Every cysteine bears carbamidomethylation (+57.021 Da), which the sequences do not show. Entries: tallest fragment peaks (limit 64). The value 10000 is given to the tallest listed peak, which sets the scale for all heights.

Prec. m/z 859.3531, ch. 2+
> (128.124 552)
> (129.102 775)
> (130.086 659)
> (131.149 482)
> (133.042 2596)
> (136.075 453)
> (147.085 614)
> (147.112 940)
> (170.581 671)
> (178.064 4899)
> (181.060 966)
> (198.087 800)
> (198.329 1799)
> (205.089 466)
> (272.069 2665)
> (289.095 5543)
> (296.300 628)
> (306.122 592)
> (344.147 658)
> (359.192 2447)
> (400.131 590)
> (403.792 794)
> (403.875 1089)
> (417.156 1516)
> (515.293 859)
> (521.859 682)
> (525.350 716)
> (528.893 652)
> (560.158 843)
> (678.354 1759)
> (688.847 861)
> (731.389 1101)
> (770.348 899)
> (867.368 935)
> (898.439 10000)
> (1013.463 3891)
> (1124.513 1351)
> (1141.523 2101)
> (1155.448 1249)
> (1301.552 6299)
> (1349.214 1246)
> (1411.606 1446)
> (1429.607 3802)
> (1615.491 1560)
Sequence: CQQCQDGYYRPDK (very high)
Modifications: only the fixed ones; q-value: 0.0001; Measured neutral mass: 1716.692 Da
Peak annotations: {"y(1)": 147.112, "y(3)": 359.192, "y(4)": 515.293, "y(5)": 678.354, "y(7)": 898.439, "y(8)": 1013.463, "y(9)": 1141.523, "y(10)": 1301.552, "y(11)": 1429.607, "b(2)": 289.095, "b(3)": 417.156, "y(1)-18": 129.102, "y(1)-17": 130.086, "y(11)-18": 1411.606, "b(2)-17": 272.069, "b(3)-17": 400.131, "b(4)-17": 560.158, "a(1)": 133.042, "immonium Y": 136.075}

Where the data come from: Sample source (organism): Schistosoma mansoni. Sample details: material: esophageal fragment of adult worm; time: adult, 45 days after mouse infection. Digested with trypsin. Tandem mass spectra were obtained on Q Exactive HF.